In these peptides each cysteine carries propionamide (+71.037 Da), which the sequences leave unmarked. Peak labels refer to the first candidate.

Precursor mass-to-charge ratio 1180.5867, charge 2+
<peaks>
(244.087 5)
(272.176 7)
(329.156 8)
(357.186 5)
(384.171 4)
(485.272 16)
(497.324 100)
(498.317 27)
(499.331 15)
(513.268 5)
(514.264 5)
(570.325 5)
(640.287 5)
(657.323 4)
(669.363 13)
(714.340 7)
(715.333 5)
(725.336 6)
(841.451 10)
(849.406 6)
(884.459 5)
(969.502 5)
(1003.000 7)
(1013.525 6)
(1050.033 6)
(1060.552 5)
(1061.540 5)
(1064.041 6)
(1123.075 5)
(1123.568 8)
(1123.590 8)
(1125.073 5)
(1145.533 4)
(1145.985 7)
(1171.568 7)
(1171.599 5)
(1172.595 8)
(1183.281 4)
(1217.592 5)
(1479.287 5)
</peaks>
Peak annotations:
272.176	y2
497.324	y4
669.363	y6
841.451	y8
969.502	y9
1123.075	y22^2+
513.268	b5
657.323	b7
714.340	b8
884.459	b10
1217.592	b13
1050.033	y21-H2O^2+
640.287	b7-NH3
485.272	a5
1171.568	precursor-H2O^2+
1123.568	y22^2+ isotope
Putative peptide: DQIGVSGGVASFVCQATGDPKPR
Certainty: 99%
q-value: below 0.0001 | Species: Homo sapiens | Order not shown by the fragments: Q2-V5, S6-G7, V9-A10, S11-V13, A16-T17, G18-D19, P20-K21, P22-R23

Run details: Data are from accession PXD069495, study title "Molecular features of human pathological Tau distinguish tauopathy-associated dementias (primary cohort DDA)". The sample was taken from Homo sapiens. The enzyme used for digestion was trypsin. Spectrometer: timsTOF Pro.